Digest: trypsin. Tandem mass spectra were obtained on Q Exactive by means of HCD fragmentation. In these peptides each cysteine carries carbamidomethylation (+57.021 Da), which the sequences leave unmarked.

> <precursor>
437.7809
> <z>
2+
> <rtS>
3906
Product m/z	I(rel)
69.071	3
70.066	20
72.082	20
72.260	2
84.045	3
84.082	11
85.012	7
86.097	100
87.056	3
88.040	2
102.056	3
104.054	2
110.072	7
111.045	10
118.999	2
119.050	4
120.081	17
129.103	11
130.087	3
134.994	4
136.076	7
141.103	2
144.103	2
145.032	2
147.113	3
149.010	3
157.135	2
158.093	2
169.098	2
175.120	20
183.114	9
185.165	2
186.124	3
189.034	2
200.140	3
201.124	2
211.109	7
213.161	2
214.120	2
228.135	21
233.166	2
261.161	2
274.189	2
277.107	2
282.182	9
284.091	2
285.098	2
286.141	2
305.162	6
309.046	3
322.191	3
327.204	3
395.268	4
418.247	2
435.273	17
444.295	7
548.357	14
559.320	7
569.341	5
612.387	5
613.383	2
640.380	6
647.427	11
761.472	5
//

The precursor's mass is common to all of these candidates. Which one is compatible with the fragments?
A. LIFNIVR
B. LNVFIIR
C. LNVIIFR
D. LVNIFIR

Option C. Matched b and y ions: 3 for A, 6 for B, 8 for C and 6 for D.

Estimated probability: 0.99
Assigned peaks: {"imm V": 72.08, "imm L/I": 86.10, "imm N": 87.06, "imm F": 120.08, "y1-NH3": 158.09, "y1": 175.12, "int VI-CO": 185.17, "int NV-CO": 186.12, "a2": 200.14, "b2-NH3": 211.11, "int VI": 213.16, "int NV": 214.12, "b2": 228.14, "int IF-CO": 233.17, "int IF": 261.16, "y2-NH3": 305.16, "y2": 322.19, "b3": 327.20, "y3-NH3": 418.25, "y3": 435.27, "y4": 548.36, "y5": 647.43, "y6": 761.47}